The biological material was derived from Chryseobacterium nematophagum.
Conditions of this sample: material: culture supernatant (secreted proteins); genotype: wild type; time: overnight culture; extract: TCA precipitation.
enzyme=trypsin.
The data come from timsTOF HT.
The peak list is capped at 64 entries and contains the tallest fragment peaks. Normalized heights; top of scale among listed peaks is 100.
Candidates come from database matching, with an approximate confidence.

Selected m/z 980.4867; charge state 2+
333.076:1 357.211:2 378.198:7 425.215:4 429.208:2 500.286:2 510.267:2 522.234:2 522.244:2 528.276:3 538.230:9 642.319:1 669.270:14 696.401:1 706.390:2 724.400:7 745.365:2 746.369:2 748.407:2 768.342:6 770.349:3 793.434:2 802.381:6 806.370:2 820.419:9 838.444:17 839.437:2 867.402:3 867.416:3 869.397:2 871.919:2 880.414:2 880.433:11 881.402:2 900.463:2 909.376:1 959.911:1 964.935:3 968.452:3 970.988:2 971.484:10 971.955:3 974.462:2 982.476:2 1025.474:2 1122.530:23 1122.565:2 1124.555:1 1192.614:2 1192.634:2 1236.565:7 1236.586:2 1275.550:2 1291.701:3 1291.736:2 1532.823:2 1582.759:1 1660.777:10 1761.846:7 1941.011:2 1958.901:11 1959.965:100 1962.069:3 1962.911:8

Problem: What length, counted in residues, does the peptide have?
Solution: 21 residues in total.

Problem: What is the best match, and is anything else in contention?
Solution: TVVGGGGPVNPGTVVMC[+57.0215]GSSK - 99%

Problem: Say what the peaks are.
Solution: b4 = 357.211; y4 = 378.198; a7 = 500.286; b7-H2O = 510.267; b7 = 528.276; y5 = 538.230; y6 = 669.270; a9 = 696.401; b9-H2O = 706.390; b9 = 724.400; y15++ = 745.365; y7 = 768.342; y17++ = 802.381; b10-H2O = 820.419; b10 = 838.444; y8 = 867.402; y19-NH3++ = 871.919; y19++ = 880.433; y9 = 968.452; precursor-H2O++ = 971.484; y10 = 1025.474; y11 = 1122.530; b14 = 1192.634; y12 = 1236.565; b15 = 1291.701; b17 = 1582.759; y18 = 1660.777; precursor = 1959.965